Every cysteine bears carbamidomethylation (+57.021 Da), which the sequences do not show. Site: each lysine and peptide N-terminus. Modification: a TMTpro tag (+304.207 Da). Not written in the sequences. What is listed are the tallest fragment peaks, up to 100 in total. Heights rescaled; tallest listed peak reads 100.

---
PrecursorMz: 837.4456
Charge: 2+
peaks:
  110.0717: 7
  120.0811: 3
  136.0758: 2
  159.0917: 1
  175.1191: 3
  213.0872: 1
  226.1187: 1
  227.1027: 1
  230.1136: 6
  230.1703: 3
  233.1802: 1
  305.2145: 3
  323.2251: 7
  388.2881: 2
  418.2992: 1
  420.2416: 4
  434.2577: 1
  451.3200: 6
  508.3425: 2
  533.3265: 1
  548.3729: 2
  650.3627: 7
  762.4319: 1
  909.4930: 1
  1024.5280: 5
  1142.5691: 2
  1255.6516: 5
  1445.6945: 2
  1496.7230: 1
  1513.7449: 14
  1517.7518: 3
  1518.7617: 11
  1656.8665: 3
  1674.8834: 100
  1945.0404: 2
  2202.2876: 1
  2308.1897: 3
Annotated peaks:
* 120.0811 = imm(F)
* 175.1191 = y1
* 305.2145 = tag ion
* 420.2416 = b1
* 533.3265 = b2
* 650.3627 = y5
* 762.4319 = b5
* 909.4930 = b6
* 1024.5280 = b7
Suggested sequence: DIGTAFDLSQFR (90%)
Elemental formula: C69[13C]7H117N17[15N]2O23
Monoisotopic mass: 1672.8745 Da
Error: +1.3 ppm
Precursor neutral mass: 1672.877 Da
Order not fixed by the main ion series: G3-A5, L8-F11

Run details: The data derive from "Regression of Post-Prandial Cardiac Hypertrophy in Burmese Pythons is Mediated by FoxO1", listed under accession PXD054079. Species sampled: Python bivittatus. Experimental condition: material: heart ventricle tissue; mixed: pooled feeding timepoints (TMT multiplex). Cleaved with trypsin. The instrument was Q Exactive HF-X. Note that fragments of known charge are reported as if singly charged.